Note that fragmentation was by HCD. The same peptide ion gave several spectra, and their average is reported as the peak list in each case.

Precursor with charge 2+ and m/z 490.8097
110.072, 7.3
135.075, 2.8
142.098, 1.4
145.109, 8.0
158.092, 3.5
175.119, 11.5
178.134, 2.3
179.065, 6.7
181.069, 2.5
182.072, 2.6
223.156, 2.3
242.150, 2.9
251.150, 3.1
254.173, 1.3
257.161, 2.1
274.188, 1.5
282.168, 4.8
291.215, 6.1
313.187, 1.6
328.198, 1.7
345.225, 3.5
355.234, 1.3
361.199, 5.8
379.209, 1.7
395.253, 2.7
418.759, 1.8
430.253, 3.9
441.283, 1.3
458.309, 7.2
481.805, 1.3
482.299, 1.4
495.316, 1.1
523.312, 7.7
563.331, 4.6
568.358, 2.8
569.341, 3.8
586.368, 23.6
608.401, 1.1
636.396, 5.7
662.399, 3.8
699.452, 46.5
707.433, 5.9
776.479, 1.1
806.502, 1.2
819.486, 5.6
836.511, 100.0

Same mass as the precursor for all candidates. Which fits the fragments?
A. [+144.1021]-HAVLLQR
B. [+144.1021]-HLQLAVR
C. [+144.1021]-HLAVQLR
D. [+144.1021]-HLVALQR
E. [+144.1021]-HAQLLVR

B
Matched b and y ion counts: 4 for A, 12 for B, 6 for C, 6 for D and 6 for E.

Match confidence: 99%
Annotated peaks: imm. H at 110.07, whole tag at 145.11, y1-NH3 at 158.09, y1 at 175.12, internal LQ at 242.15, a1 at 254.17, y2-NH3 at 257.16, y2 at 274.19, b1 at 282.17, internal QLA at 313.19, y3-NH3 at 328.20, y3 at 345.23, internal LQL at 355.23, b2 at 395.25, y4-NH3 at 441.28, y4 at 458.31, p-H2O^2 at 481.81, p-NH3^2 at 482.30, a3 at 495.32, b3 at 523.31, y5-NH3 at 569.34, y5 at 586.37, a4 at 608.40, b4 at 636.40, y6 at 699.45, b5 at 707.43, b6 at 806.50